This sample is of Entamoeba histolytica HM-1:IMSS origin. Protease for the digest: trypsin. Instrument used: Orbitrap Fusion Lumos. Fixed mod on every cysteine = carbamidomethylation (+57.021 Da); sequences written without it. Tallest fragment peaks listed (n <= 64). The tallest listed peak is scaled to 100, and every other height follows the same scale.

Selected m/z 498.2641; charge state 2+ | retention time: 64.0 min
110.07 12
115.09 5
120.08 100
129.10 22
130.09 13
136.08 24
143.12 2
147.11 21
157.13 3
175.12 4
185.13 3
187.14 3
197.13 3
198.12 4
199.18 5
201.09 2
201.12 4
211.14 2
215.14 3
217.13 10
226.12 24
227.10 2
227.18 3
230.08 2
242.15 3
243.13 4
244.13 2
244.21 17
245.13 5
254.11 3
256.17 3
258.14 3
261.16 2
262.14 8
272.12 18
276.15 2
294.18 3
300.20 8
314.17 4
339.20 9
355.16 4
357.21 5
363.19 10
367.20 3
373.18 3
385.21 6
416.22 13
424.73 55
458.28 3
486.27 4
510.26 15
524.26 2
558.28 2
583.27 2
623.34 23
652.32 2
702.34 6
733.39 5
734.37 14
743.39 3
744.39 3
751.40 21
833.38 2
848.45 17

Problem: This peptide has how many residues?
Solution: 8 residues in total.

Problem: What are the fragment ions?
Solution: {"147.11": "y1", "262.14": "y2", "363.19": "y3", "510.26": "y4", "623.34": "y5", "751.40": "y6", "848.45": "y7", "424.73": "y7(2+)", "245.13": "b2", "373.18": "b3", "486.27": "b4", "129.10": "y1-H2O", "130.09": "y1-NH3", "244.13": "y2-H2O", "733.39": "y6-H2O", "734.37": "y6-NH3", "367.20": "y6-H2O(2+)", "416.22": "y7-NH3(2+)", "217.13": "a2", "458.28": "a4", "198.12": "internal PQ-CO", "226.12": "internal PQ", "242.15": "internal QL", "261.16": "internal LF", "339.20": "internal PQL", "702.34": "internal PQLFTD", "120.08": "immonium F"}

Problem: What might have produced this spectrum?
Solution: FPQLFTDK
Conf.: very strong, 99%
Lower-ranked matches: n/a

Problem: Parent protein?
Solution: Vacuolar sorting protein VPS4, putative (EHI_118900, C4LYN8), residues 133 to 140.

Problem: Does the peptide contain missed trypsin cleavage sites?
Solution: None present.

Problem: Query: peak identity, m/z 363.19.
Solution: m/z 363.19 is labelled y3, which refers to the last 3 residues (TDK), charge 1+.